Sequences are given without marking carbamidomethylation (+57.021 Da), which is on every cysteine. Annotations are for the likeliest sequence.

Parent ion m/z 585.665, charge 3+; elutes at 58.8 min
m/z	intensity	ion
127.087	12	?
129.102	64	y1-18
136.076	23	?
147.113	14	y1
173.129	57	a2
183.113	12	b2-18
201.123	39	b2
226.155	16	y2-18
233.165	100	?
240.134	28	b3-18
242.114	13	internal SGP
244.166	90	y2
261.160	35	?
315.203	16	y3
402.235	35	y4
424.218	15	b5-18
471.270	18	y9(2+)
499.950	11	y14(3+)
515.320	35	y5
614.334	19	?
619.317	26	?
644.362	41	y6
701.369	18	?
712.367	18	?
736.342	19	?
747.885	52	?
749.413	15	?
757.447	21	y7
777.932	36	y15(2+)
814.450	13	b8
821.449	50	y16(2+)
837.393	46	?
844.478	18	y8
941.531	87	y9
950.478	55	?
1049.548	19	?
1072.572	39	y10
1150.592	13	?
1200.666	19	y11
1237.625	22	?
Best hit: LSGPSLKMPSLEISAPK 99%
Molecular formula: C78H135N19O24S
Theoretical neutral mass: 1753.9648 Da
Intensity explained: 62%
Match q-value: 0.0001
Taxon: Homo sapiens
Order not fixed by the main ion series: P4-L6

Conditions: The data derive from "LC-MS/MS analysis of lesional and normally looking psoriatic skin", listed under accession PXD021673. The analysed material came from Homo sapiens. Experimental condition: material: healthy skin; clinical group: healthy volunteer. Protease used: trypsin. Acquired on Q Exactive with HCD.